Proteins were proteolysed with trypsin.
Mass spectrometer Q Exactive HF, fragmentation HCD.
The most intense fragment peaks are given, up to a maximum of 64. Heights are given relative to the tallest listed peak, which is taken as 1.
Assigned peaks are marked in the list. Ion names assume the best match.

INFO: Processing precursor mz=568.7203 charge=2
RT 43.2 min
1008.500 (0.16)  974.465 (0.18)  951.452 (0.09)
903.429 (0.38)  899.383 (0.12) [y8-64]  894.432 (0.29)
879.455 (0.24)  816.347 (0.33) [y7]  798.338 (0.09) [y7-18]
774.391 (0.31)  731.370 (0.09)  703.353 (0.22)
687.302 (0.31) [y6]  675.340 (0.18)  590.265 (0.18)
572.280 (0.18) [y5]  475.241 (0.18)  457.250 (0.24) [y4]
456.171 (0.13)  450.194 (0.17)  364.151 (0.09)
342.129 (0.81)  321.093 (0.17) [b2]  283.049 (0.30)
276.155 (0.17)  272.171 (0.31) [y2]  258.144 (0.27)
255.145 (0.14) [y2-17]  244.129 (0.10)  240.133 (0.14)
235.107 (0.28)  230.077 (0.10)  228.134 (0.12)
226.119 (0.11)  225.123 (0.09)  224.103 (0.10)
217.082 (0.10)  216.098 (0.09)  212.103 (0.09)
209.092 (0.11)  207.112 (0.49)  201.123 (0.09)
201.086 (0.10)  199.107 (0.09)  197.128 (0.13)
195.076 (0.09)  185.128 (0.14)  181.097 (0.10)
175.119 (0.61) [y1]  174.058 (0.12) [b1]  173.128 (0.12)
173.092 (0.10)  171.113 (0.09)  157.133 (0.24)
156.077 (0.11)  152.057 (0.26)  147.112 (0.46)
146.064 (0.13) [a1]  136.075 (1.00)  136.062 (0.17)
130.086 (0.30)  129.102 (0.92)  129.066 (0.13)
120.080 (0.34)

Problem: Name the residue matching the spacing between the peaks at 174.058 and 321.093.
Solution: Between the peaks lies a gap of 147.035, matching methionine (M) with oxidation, for which the residue mass is 147.035.

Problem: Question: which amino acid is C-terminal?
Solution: It is arginine (R).

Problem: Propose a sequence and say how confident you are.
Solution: [Acetyl]-MM[Oxidation]EDDGQPR
Estimated probability: 0.95
Probably co-isolated: YAEALDYHR [z=2] - b2 235.107, b3 364.151, y3 475.241, y4 590.265, y5 703.353, y6 774.391, y7 903.429, y8 974.465